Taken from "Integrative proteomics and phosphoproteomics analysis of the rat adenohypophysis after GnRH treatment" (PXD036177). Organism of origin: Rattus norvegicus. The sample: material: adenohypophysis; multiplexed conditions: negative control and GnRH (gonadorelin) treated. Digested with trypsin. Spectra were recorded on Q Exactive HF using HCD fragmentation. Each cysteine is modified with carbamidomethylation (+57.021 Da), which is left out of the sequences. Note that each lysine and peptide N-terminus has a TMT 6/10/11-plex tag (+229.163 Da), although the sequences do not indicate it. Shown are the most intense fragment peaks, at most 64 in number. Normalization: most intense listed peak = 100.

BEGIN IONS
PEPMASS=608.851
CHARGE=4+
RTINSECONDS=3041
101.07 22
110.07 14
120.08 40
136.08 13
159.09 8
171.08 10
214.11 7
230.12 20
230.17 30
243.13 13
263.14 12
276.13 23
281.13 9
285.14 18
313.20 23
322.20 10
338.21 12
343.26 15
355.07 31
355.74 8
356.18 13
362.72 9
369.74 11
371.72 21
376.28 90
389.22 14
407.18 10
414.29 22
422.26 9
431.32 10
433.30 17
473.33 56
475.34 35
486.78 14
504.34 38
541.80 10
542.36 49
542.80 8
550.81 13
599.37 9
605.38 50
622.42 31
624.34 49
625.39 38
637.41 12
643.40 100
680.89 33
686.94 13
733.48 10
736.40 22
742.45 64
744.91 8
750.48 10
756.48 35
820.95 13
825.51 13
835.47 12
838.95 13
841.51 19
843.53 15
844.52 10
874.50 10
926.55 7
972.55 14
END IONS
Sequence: LAQTLSTQLFQMVHTQK
Conf.: near certain, 99%
Other candidates: none in contention
Modified residues: only the fixed ones | Chemical formula: C103[13C]8H184N26[15N]2O30S | Calculated monoisotopic mass: 2431.3663 Da | Intensity explained: 62% | Backbone bonds with an ion: 14 of 16 | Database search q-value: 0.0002 | Protein match: Arfaptin-1 (Arfip1, Q9JHU5) | Location: 171-187 | Species: Rattus norvegicus | Observed mass: 2431.375 Da
Fragment ions: 101.07 = Imm-Q; 110.07 = Imm-H; 120.08 = Imm-F; 230.12 = QT internal; 230.17 = tag ion; 276.13 = FQ internal; 343.26 = b1; 362.72 = y4-H2O 2+; 371.72 = y4 2+; 376.28 = y1; 389.22 = QLF internal; 407.18 = FQM internal; 414.29 = b2; 486.78 = y6 2+; 504.34 = y2; 541.80 = y7-H2O 2+; 550.81 = y7 2+; 605.38 = y3; 624.34 = y8 2+; 625.39 = b4-H2O; 643.40 = b4; 680.89 = y9 2+; 736.40 = y10-NH3 2+; 742.45 = y4; 744.91 = y10 2+; 756.48 = b5; 825.51 = b6-H2O; 838.95 = y12 2+; 841.51 = y5; 926.55 = b7-H2O; 972.55 = y6